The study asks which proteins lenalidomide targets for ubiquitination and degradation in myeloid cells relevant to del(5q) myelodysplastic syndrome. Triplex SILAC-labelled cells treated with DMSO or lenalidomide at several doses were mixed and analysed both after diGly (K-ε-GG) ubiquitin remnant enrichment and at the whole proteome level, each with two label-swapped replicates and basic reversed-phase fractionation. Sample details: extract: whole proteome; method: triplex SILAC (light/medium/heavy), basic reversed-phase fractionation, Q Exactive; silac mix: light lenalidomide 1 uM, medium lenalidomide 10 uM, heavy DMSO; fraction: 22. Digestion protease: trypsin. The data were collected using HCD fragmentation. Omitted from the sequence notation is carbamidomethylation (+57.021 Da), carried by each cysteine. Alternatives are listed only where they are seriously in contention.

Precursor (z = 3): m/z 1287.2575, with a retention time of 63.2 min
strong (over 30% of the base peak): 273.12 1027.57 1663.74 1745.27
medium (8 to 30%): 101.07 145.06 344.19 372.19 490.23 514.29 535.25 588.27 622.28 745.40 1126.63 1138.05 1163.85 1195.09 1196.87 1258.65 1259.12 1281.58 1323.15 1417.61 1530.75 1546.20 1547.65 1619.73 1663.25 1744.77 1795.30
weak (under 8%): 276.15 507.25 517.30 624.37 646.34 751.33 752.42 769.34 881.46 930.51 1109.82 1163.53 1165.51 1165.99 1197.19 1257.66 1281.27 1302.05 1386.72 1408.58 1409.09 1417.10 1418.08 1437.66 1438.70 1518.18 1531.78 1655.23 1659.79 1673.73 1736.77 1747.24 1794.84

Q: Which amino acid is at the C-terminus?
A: Lysine (K).

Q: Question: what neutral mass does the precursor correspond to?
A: Using (m/z − 1.00728) × 3, the mass is 3858.751 Da.

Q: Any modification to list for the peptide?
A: No modifications to list.

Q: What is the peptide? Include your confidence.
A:
- SGQVYSFGCNDEGALGRDTSVEGSEMVPGKVELQEK (prob. 99%)

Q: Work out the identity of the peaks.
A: imm Q 101.07, b2 145.06, b3 273.12, y2 276.15, a4 344.19, b4 372.19, a5 507.25, y9(2+) 514.29, y4 517.30, b5 535.25, b6 622.28, int(PGKVEL) 624.37, y5 646.34, y6 745.40, b7-H2O 751.33, b7 769.34, y8 930.51, y9 1027.57, y10 1126.63, y21(2+) 1138.05, b22(2+) 1165.51, y11 1257.66, y24(2+) 1258.65, precursor-H2O(3+) 1281.27, precursor-NH3(3+) 1281.58, b25(2+) 1302.05, y25(2+) 1323.15, y12 1386.72, b27-NH3(2+) 1408.58, b27(2+) 1417.10, b27(2+) isotope 1417.61, y27(2+) 1437.66, y14 1530.75, y29(2+) 1546.20, y30(2+) 1619.73, y15 1659.79, y31(2+) 1663.25, b32-NH3(2+) 1663.74, y32(2+) 1744.77, y32(2+) isotope 1745.27

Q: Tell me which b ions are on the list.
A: b2, b3, b4, b5, b6, b7, b22, b25 and b27.

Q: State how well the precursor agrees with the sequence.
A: A theoretical m/z of 1287.2632 puts the error at -4.4 ppm.

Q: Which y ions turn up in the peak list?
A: y2, y4, y5, y6, y8, y9, y10, y11, y12, y14, y15, y21, y24, y25, y27, y29, y30, y31 and y32.

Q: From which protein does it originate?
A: Regulator of chromosome condensation (RCC1, P18754), residues 85 to 120.